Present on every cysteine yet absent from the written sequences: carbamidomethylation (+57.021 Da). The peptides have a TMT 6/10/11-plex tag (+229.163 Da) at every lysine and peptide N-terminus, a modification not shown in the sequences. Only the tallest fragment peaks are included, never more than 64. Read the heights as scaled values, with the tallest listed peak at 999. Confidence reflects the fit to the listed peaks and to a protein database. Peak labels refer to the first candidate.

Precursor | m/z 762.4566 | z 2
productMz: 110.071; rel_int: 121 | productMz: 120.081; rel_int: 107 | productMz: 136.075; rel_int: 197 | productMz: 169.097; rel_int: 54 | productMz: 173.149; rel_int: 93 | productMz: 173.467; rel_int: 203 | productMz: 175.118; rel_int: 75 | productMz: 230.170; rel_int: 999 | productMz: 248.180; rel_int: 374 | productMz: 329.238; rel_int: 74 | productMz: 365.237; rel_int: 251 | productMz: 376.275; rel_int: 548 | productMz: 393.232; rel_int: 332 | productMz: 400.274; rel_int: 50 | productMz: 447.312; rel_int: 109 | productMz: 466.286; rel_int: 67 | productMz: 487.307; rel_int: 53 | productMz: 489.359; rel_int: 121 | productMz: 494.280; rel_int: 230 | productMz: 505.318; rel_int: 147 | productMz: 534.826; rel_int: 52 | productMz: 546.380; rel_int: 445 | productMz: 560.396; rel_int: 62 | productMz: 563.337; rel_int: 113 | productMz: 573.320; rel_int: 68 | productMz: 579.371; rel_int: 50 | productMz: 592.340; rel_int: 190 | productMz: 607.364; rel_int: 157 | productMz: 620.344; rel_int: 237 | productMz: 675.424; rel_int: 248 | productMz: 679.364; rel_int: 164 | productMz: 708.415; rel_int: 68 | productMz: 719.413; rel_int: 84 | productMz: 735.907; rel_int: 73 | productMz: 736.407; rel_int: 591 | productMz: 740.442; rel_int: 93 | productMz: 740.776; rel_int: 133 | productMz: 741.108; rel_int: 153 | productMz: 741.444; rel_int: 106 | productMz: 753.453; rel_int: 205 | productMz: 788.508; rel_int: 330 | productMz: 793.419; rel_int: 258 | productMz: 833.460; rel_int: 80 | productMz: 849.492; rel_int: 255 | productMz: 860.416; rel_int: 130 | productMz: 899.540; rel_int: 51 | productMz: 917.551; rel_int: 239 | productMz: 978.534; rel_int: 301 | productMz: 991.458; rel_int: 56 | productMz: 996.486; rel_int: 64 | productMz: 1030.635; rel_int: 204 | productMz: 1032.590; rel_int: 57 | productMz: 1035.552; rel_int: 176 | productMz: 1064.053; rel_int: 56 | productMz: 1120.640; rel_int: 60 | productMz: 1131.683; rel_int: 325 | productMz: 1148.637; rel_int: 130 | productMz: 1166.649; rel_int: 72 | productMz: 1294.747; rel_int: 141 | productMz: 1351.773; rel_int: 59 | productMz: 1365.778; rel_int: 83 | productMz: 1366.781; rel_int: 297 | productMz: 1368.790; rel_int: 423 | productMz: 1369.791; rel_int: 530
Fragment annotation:
y1 +K 376.275
y2 +L 489.359
y3 +G 546.380
y4 +E 675.424
y5 +L 788.508
y6 +E 917.551
y7 +L 1030.635
y8 +T 1131.683
b1 +Y 393.232
b2 +T 494.280
b3 +L 607.364
b4 +E 736.407
b5 +L 849.492
b6 +E 978.534
b7 +G 1035.552
b8 +L 1148.637
y6-H2O 899.540
a1 365.237
a2 466.286
a3 579.371
a4 708.415
a8 1120.640
parent-H2O(2+) 753.453
immonium Y 136.075
cleaved tag 230.170
Top hit: YTLELEGLK - 99%
Mods: only the fixed ones | Theoretical neutral mass: 1522.9012 Da | Mass error: -1.7 ppm | Matched intensity: 55% | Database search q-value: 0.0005 | Residues whose order the peaks leave open: none

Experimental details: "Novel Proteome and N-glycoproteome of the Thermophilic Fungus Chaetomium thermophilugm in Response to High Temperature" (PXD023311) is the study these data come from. Species sampled: Thermochaetoides thermophila. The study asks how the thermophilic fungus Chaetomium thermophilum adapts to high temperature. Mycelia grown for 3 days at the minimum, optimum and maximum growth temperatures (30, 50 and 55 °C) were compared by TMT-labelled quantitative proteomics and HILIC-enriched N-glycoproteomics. Sample details: strain: CGMCC 3.17990; material: mycelium; medium: CCM medium; time: 3 days growth; temperature: 30, 50 and 55 °C mixed in one TMT set; fraction: 16. Proteolysis was carried out with trypsin. Acquisition: HCD on Q Exactive Plus.